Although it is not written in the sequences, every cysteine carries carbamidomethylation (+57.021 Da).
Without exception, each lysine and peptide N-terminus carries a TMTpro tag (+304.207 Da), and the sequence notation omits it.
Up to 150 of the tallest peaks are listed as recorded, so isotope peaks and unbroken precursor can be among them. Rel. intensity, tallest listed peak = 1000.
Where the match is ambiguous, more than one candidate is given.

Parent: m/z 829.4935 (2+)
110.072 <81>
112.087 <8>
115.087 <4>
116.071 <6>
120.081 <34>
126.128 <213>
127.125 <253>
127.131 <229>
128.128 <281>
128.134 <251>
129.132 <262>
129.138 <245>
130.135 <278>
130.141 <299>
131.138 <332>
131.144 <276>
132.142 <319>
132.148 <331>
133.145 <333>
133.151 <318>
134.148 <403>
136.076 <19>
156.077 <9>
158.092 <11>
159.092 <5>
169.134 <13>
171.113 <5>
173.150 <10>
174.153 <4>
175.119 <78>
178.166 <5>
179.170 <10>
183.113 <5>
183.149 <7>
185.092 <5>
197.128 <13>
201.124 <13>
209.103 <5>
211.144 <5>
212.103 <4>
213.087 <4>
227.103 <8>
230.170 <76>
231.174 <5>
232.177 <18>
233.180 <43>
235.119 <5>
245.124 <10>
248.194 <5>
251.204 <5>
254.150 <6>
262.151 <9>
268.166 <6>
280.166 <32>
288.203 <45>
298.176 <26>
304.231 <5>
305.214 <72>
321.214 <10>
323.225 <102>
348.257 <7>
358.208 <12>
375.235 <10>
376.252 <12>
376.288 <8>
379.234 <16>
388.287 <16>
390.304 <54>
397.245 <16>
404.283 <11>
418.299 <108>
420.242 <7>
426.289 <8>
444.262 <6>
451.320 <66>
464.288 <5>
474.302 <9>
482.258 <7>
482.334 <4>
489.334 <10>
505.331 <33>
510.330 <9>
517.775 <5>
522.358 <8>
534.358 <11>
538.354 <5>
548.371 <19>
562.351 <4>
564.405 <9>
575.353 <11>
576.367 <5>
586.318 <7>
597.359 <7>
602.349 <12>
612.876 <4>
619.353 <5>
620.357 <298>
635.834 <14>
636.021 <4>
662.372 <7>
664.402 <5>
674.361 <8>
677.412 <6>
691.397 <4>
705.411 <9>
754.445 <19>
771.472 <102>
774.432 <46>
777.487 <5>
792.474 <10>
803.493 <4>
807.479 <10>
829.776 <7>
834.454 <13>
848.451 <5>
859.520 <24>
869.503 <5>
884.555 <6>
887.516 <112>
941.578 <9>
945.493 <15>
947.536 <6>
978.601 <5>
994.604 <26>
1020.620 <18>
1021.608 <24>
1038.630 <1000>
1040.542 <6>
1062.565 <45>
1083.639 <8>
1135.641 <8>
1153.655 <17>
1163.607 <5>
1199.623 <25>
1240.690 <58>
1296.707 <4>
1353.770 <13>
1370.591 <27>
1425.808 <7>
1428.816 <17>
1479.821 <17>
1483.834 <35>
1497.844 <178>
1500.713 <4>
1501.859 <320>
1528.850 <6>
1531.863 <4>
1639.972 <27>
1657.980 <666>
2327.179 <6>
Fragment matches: y10 1038.63 | p 1657.98 | tag reporter 134.15 | tag reporter 133.15 | tag reporter 131.14 | tag reporter 132.15 | tag reporter 132.14 | tag reporter 133.15 | tag reporter 130.14 | b3 620.36 | tag reporter 128.13 | tag reporter 130.14 | tag reporter 131.14 | tag reporter 129.13 | tag reporter 127.13 | tag reporter 128.13 | tag reporter 129.14 | tag reporter 127.13 | tag reporter 126.13 | b6 887.52 | b1 418.30 | y7 771.47 | y1 175.12 | cleaved tag 305.21 | y12 1240.69 | a1 390.30 | b5 774.43 | b2 505.33 | PVT-H2O internal 280.17 | PVT internal 298.18 | y10-NH3 1021.61 | a6 859.52 | y7-NH3 754.45 | y10-H2O 1020.62 | y11 1153.66 | PVTV internal 397.25 | PV internal 197.13 | PV-CO internal 169.13 | VT internal 201.12 | b3-H2O 602.35 | y3-NH3 358.21 | y1-NH3 158.09 | y5 575.35 | y2-NH3 245.12 | y3 375.24 | PVTVL internal 510.33 | y2 262.15 | y4 474.30 | y9 941.58 | y11-H2O 1135.64 | imm. R-NH3 112.09 | b8 1083.64 | PVTVLS internal 597.36 | IP-CO internal 183.15 | PGI internal 268.17 | y8 884.56 | PGIPV internal 464.29 | GI internal 171.11 | IP internal 211.14 | VT-H2O internal 183.11 | b6-H2O 869.50 | DP-CO internal 185.09 | DP internal 213.09
Call: LSDPGIPVTVLSR (very high)
PTMs: only the fixed ones | Elemental formula: C68[13C]7H129N17[15N]2O22 | Calculated mass: 1656.9735 Da | Explained intensity: 82% | Backbone bonds with an ion: 11 of 12 | Protein: Tyrosine-protein kinase (JAK1, A0A9F2W7C4) | Position in protein: 733-745 | Observed mass: 1656.972 Da | Residues whose order the peaks leave open: P7-V8

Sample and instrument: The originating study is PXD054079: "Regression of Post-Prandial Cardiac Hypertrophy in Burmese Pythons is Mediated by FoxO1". The analysed material came from Python bivittatus. Sample details: material: heart ventricle tissue; mixed: pooled feeding timepoints (TMT multiplex). Digest: trypsin. Spectra were acquired on Q Exactive HF-X. Processing: isotope clusters collapsed and converted to charge 1; other peaks left as measured.